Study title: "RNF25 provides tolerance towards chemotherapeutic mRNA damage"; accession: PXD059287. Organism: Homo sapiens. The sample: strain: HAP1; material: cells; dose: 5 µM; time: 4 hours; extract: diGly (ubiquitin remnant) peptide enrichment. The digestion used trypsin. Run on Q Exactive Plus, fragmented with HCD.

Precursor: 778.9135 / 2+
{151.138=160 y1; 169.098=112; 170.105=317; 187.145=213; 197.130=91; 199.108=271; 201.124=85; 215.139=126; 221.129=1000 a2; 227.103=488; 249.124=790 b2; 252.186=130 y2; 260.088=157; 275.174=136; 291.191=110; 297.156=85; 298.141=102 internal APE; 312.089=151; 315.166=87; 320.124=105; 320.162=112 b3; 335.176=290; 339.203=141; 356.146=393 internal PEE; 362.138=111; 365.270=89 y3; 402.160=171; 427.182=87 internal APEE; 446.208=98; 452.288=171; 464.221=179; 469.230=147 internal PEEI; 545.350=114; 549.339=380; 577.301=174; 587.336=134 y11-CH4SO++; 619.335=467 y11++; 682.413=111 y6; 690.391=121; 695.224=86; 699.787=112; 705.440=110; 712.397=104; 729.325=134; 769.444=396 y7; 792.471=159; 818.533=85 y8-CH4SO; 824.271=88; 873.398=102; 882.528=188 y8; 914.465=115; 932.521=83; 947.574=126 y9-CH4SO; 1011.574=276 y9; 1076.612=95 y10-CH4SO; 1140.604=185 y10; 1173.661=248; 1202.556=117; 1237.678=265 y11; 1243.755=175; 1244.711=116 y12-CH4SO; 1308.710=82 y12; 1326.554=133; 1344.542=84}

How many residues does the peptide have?
It contains 14 residues.

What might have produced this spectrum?
TFAPEEISAM[Oxidation]VLTK[Label:2H(4)], 99%

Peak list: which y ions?
y1, y2, y3, y6, y7, y8, y9, y10, y11 and y12.

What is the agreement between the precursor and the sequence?
The error is +1.2 ppm relative to the theoretical m/z of 778.9126.